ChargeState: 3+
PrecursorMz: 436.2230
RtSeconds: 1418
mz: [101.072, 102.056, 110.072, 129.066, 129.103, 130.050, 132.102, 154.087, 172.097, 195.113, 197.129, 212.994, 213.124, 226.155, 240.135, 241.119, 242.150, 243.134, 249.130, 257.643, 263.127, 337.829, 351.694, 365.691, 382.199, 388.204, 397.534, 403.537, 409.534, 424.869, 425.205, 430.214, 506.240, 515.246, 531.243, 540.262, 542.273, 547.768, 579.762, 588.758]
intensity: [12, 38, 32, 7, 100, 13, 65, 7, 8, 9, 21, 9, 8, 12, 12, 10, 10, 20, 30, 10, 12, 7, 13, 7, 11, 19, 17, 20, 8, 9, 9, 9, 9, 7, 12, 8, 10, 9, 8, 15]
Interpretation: KEFHM(ox)KTEQL, low
Fragment assignments:
ion	m/z
imm(Q)	101.072
imm(E)	102.056
imm(H)	110.072
y1	132.102
b2-H2O	240.135
b2-NH3	241.119
y2-H2O	242.150
y2-NH3	243.134
b4-NH3(2+)	263.127
parent-H2O(3+)	430.214
b8-H2O(2+)	515.246
b4	542.273
b9-NH3(2+)	579.762

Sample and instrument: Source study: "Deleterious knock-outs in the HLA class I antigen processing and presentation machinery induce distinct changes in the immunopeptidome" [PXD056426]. The sample is from Homo sapiens. Experimental condition: strain: HAP1; material: cultured cells; extract: HLA class I immunopeptides (W6/32 immunoprecipitation). Was there a digestion step? No, the peptides were measured without protease treatment. Spectra were acquired by HCD fragmentation; the instrument was Q Exactive HF.